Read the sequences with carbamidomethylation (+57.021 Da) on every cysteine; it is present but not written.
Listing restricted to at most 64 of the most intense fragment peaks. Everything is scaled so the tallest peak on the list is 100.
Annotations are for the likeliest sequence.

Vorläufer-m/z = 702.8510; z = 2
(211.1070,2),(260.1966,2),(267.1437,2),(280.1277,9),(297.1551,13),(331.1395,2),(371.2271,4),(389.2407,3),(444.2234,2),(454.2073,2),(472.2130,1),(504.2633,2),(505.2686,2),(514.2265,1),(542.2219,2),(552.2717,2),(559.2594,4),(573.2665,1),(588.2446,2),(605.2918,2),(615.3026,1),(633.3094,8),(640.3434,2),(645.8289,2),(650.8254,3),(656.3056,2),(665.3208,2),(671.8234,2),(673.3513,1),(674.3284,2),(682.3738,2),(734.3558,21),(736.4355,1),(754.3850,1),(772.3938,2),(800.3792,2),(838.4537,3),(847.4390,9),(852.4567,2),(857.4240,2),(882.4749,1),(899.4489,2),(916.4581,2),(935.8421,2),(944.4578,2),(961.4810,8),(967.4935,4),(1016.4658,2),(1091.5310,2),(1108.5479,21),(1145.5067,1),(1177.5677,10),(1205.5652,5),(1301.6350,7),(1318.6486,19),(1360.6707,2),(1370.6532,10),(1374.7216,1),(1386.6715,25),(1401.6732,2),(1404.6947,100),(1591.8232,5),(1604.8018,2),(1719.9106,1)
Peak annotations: y(2) +LK at 260.1966; y(3) +E at 389.2407; y(4) +D at 504.2633; y(5) +E at 633.3094; y(6) +T at 734.3558; y(7) +I at 847.4390; y(8) +N at 961.4810; y(9) +F at 1108.5479; y(10) +S[-18.0106] at 1177.5677; y(11)^2 +L at 645.8289; b(3) +NLS[-18.0106] at 297.1551; b(4) +F at 444.2234; b(7) +NIT at 772.3938; b(9) +ED at 1016.4658; b(10) +E at 1145.5067; y(3)-H2O at 371.2271; y(5)-H2O at 615.3026; y(8)-NH3 at 944.4578; y(9)-NH3 at 1091.5310; b(2)-NH3 at 211.1070; b(3)-NH3 at 280.1277; b(7)-H2O at 754.3850; precursor at 1404.6947; internal S[-18.0106]FN at 331.1395
Matches:
#1 NLS[-18.0106]FNITEDELK (very likely, 90%)
Modifications: dehydration on S3
Chemical formula: C62H97N15O22
Calculated monoisotopic mass: 1403.6933 Da
Cleavages seen: 10 of 11
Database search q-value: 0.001
Protein's organism: Mus musculus
Neutral mass: 1403.687 Da
Order taken from the database: L11-K12

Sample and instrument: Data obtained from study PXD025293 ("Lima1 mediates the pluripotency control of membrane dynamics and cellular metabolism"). Species: Mus musculus. Sample conditions: treatment: proximity-dependent biotinylation of Lima1 interactors; extract: anti-biotin antibody enrichment of biotinylated peptides. The protein sample was treated with trypsin for digestion. The data come from timsTOF Pro. Where isotope peaks gave a fragment's charge, it was converted to its singly charged m/z.